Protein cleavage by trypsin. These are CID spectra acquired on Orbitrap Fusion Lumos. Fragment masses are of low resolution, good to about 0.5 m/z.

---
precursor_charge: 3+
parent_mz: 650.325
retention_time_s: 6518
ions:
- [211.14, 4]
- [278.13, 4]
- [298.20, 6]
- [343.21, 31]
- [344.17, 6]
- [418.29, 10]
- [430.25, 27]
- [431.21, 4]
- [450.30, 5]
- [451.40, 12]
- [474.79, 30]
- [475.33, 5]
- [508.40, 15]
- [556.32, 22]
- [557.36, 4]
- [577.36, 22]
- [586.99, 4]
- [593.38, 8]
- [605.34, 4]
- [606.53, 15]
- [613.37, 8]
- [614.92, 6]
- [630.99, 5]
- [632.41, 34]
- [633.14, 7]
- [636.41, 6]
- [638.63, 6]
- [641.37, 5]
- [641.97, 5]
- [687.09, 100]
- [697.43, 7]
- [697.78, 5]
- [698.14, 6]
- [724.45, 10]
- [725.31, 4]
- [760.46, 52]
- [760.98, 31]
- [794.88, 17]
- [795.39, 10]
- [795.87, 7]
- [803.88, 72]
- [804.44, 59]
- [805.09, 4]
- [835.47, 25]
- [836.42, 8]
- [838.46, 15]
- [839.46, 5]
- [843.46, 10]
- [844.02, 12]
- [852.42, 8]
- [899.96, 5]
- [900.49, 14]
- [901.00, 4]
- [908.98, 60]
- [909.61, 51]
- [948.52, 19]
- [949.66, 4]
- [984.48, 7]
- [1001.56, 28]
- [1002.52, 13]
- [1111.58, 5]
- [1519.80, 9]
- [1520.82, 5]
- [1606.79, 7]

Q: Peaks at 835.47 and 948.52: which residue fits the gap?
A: Gap 113.05: leucine or isoleucine (L/I), residue mass 113.08.

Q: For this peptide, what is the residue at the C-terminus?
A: N, that is, asparagine.

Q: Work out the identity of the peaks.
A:
- 343.21: y3 +PLN
- 430.25: y4 +S
- 577.36: y5 +F
- 724.45: y6 +F
- 838.46: y7 +N
- 1001.56: y8 +Y
- 835.47: b5
- 418.29: b5 2+
- 948.52: b6 +I
- 474.79: b6 2+
- 1111.58: b7 +Y
- 556.32: b7 2+
- 613.37: b8 2+ +N
- 687.09: b9 2+ +F
- 1519.80: b10 +F
- 760.46: b10 2+
- 1606.79: b11 +S
- 803.88: b11 2+
- 852.42: b12 2+ +P
- 908.98: b13 2+ +L
- 984.48: y8-NH3
- 794.88: b11-H2O 2+
- 843.46: b12-H2O 2+
- 899.96: b13-H2O 2+
- 606.53: b3 or y10-H2O 2+
- 431.21: y4 iso1
- 725.31: y6 iso1
- 836.42: b5 iso1
- 839.46: y7 iso1
- 949.66: b6 iso1
- 1002.52: y8 iso1
- 1520.82: b10 iso1

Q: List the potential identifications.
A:
#1 [TMTpro]-ATENDIYNFFSPLN, 99%